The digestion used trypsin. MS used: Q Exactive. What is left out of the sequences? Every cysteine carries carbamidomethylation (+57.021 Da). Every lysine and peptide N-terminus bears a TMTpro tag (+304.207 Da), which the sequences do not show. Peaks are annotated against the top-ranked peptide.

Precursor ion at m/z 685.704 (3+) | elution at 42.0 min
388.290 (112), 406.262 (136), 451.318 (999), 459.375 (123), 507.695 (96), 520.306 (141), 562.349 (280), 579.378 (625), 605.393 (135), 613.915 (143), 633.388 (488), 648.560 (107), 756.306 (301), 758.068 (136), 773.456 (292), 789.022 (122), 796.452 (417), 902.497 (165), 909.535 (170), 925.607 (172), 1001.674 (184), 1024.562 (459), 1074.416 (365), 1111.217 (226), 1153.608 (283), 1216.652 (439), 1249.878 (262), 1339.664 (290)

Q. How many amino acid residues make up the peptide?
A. 12 residues.

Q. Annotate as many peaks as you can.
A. y1 +K = 451.32, y2 +Q = 579.38, y4 +GH = 773.46, y5 +E = 902.50, b1 +T = 406.26, b2 +N = 520.31, b3 +I = 633.39, b4 +Y = 796.45, b5 +L = 909.54, b6 +D = 1024.56, b7 +E = 1153.61, b9 +EG = 1339.66, y2-NH3 = 562.35, a3 = 605.39

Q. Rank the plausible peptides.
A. {"TNIYLDEEGHQK": 0.99}